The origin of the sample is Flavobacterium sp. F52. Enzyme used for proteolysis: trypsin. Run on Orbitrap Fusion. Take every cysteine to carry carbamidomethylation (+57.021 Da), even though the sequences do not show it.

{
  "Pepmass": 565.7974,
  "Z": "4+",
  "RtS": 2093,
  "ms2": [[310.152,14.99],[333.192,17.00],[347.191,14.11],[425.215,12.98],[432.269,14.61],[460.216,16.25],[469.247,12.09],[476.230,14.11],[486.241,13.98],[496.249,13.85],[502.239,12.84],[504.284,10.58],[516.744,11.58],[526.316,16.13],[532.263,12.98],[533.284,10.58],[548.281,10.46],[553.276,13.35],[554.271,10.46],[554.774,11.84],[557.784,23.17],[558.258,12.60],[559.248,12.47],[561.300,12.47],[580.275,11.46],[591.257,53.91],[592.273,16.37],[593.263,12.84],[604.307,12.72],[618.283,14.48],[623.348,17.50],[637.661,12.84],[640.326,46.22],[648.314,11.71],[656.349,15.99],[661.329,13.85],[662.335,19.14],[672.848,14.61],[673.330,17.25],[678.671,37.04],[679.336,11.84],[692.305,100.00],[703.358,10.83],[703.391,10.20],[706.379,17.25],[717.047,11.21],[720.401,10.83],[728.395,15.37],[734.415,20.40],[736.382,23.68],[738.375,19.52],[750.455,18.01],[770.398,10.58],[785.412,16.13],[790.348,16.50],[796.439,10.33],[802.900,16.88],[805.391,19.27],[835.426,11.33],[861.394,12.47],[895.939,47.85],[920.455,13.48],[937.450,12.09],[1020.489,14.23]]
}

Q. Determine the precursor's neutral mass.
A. Mass (neutral) 2259.160 Da, computed as (m/z − 1.00728) × 4.

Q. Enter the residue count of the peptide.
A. The peptide is 19 residues long.

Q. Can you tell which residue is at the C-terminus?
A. K, lysine.

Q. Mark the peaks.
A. 347.191: y3, 476.230: y4, 591.257: y5, 692.305: y6, 805.391: y7, 460.216: y8(2+), 738.375: y13(2+), 802.900: y14(2+), 895.939: y15(2+), 640.326: y16(3+), 678.671: y17(3+), 785.412: b6, 728.395: b12(2+), 662.335: b17(3+), 673.330: y12-17(2+), 561.300: p-18(4+), 559.248: internal-N[Deamidated]KWE

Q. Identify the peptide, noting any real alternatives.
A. LIN[Deamidated]KWEIDKISNLTDEAEK, 90%

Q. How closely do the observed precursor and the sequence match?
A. The m/z calculates to 565.7981, so the error is -1.3 ppm.

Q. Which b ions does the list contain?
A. b6, b12 and b17.

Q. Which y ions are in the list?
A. y3, y4, y5, y6, y7, y8, y13, y14, y15, y16 and y17.